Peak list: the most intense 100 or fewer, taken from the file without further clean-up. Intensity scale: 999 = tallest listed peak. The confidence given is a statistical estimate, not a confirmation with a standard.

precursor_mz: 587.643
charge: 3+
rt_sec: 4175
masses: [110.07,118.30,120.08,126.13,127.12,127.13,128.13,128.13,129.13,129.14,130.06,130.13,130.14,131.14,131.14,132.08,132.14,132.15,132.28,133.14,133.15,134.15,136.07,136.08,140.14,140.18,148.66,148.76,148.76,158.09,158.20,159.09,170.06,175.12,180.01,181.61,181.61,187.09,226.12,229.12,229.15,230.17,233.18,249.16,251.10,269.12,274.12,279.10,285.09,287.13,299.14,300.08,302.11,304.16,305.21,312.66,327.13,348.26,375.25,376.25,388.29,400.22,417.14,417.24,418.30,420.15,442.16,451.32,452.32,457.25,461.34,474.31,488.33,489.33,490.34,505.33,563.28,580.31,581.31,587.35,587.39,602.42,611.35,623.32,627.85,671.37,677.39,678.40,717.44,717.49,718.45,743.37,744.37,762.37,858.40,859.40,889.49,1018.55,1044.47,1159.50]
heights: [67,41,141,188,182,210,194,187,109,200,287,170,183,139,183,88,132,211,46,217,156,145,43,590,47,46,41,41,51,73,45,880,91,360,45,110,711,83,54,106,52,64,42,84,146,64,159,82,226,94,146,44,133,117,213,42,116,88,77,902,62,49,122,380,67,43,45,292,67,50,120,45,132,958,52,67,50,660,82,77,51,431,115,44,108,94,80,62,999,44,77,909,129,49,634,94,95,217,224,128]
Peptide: (+304.21)-AILDWDYYIER
Probability correct: 99%
Modifications: a TMTpro tag on the N-terminus
Chemical formula: C77[13C]7H122N16[15N]2O23
Monoisotopic mass: 1759.9106 Da
Bond coverage: 10 of 10
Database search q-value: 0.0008
Protein: DNA polymerase epsilon catalytic subunit A (POLE, Q07864)
Position in protein: 1126-1136
Protein's organism: Homo sapiens
Observed mass: 1759.907 Da
Stretches of unproven order: none
Peak identities: 717.44 -> b4; 489.33 -> b2; 743.37 -> y5; 376.25 -> b1; 159.09 -> immonium W; 580.31 -> y4; 858.40 -> y6; 136.08 -> immonium Y; 602.42 -> b3; 417.24 -> y3; 175.12 -> y1; 1044.47 -> y7; 1018.55 -> b6; 133.14 -> tag reporter; 305.21 -> cleaved tag; 132.15 -> tag reporter; 127.13 -> tag reporter; 129.14 -> tag reporter; 128.13 -> tag reporter; 126.13 -> tag reporter; 128.13 -> tag reporter; 130.14 -> tag reporter; 131.14 -> tag reporter; 127.12 -> tag reporter; 130.13 -> tag reporter; 274.12 -> DW-CO internal; 133.15 -> tag reporter; 251.10 -> DY-CO internal; 299.14 -> YY-CO internal; 134.15 -> tag reporter; 131.14 -> tag reporter; 302.11 -> DW internal; 132.14 -> tag reporter; 744.37 -> y5 M+1; 1159.50 -> y8; 417.14 -> DWD internal; 461.34 -> a2; 304.16 -> y2; 327.13 -> YY internal; 129.13 -> tag reporter; 229.12 -> LD internal; 859.40 -> y6 M+1; 287.13 -> y2-NH3; 348.26 -> a1; 581.31 -> y4 M+1; 279.10 -> DY internal; 718.45 -> b4 M+1; 158.09 -> y1-NH3; 490.34 -> b2 M+1; 563.28 -> y4-NH3; 400.22 -> y3-NH3; 442.16 -> DYY internal

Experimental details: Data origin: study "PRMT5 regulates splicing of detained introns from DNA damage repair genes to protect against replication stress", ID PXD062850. Source species: Homo sapiens. Recorded for this sample: material: Merkel cell carcinoma cells. Protein cleavage by trypsin. Acquisition: HCD on Orbitrap Eclipse.